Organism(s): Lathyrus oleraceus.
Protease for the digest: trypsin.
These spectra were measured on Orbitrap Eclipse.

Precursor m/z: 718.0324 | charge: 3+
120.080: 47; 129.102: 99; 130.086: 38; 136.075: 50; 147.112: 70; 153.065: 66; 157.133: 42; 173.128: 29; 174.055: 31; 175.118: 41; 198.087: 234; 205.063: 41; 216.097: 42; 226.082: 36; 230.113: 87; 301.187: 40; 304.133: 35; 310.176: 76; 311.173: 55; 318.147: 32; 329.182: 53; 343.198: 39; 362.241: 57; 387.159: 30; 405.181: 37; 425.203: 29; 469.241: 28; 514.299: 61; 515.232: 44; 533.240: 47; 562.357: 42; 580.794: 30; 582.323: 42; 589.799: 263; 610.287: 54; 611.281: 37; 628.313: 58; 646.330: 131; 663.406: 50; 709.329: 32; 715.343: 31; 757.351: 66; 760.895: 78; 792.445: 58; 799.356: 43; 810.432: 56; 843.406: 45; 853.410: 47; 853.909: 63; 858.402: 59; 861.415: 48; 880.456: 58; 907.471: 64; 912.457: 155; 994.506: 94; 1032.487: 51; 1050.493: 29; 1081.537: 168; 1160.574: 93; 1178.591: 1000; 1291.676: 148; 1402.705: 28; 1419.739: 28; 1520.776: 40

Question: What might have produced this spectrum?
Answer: GSALGM[Oxidation]VTQLPSSDETSISKK
Confidence: 99%

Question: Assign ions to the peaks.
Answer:
1178.591: y11
589.799: y11++
198.087: b3-H2O
1081.537: y10
912.457: y17++
1291.676: y12
129.102: y1-H2O
994.506: y9
1160.574: y11-H2O
230.113: internal TQ
760.895: y14++
147.112: y1
907.471: y8
792.445: y7
880.456: y17-CH4SO++
362.241: y3
810.432: y15++
311.173: b4-H2O
329.182: b4
663.406: y6
861.415: b9
533.240: b6
843.406: b9-H2O
515.232: b6-H2O
216.097: b3
562.357: y5
205.063: internal GM[Oxidation]
1520.776: y14
301.187: a4
343.198: internal TQL
130.086: y1-NH3
405.181: internal GM[Oxidation]VT
304.133: internal GM[Oxidation]V
318.147: internal LGM[Oxidation]
715.343: b8-H2O
580.794: y11-H2O++
1402.705: y13-NH3
1419.739: y13
469.241: b6-CH4SO

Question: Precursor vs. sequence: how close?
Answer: Theoretical m/z 718.0316; mass error +1.1 ppm.

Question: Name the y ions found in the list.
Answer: y1, y3, y5, y6, y7, y8, y9, y10, y11, y12, y13, y14, y15 and y17.

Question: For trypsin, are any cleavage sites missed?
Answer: 1 found, after K20.

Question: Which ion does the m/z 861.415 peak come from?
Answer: The ion observed at m/z 861.415 is b9. It represents the first 9 residues (GSALGMVTQ), charge 1+.